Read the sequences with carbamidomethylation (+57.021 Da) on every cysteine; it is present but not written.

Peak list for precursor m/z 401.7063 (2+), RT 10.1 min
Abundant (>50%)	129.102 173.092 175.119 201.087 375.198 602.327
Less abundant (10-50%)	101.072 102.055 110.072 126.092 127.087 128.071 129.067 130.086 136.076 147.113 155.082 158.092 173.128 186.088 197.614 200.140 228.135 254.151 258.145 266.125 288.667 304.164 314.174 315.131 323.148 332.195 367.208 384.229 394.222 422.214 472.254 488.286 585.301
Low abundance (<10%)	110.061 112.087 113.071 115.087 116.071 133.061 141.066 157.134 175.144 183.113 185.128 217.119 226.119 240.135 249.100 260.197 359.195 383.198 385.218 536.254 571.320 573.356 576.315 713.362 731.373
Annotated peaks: 175.119 -> y1 +R, 304.164 -> y2 +E, 375.198 -> y3 +A, 488.286 -> y4 +I, 602.327 -> y5 +N, 731.373 -> y6 +E, 201.087 -> b2 +AE, 315.131 -> b3 +N, 158.092 -> y1-NH3, 585.301 -> y5-NH3, 713.362 -> y6-H2O, 173.092 -> a2, 314.174 -> int(IAE), 102.055 -> imm(E), 112.087 -> imm(R-NH3)
Candidates: {"AENIAER": "99%"}
Mods: none | Chemical formula: C32H55N11O13 | Monoisotopic mass: 801.3981 Da | Precursor error: -0.0 ppm | Share of listed intensity explained: 40% | Bond coverage: 6 of 6 | Neutral mass: 801.398 Da | Stretches of unproven order: none

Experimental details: Proteolysis: trypsin. The spectra come from Q Exactive HF, and fragmentation was by HCD.